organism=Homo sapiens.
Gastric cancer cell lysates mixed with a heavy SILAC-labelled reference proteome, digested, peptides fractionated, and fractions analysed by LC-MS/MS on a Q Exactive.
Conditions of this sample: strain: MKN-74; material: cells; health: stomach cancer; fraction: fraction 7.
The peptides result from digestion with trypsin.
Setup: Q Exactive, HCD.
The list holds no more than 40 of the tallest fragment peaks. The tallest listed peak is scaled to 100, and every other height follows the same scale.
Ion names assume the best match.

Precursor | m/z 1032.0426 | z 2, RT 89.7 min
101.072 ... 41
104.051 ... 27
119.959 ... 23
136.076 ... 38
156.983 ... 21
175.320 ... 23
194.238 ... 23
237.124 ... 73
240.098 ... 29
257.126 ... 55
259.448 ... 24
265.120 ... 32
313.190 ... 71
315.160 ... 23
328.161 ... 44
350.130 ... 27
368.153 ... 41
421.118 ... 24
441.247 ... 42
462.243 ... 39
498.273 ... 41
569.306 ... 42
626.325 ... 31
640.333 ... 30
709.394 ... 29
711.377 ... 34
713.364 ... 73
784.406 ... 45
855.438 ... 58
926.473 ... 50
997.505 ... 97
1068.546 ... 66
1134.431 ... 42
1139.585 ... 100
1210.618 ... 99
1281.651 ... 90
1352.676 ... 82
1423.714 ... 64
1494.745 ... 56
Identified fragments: 498.273 (y5), 626.325 (y6), 713.364 (y7), 784.406 (y8), 855.438 (y9), 926.473 (y10), 997.505 (y11), 1068.546 (y12), 1139.585 (y13), 1210.618 (y14), 1281.651 (y15), 1352.676 (y16), 1423.714 (y17), 1494.745 (y18), 313.190 (b3), 441.247 (b4), 569.306 (b5), 640.333 (b6), 711.377 (b7), 328.161 (internal AQQ), 101.072 (Imm-Q)
Candidate sequences:
1. LAQQQAAAAAAAAAAASQQGSAK[Label:13C(6)15N(2)] (very strong)
Modified residues: a heavy SILAC label on K23; Elemental formula: C78[13C]6H143N27[15N]2O31; Matched intensity: 68%; Bonds covered: 16 of 22; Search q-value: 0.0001; Species: Homo sapiens; Measured neutral mass: 2062.071 Da; Residues whose order the peaks leave open: L1-Q3, Q19-K23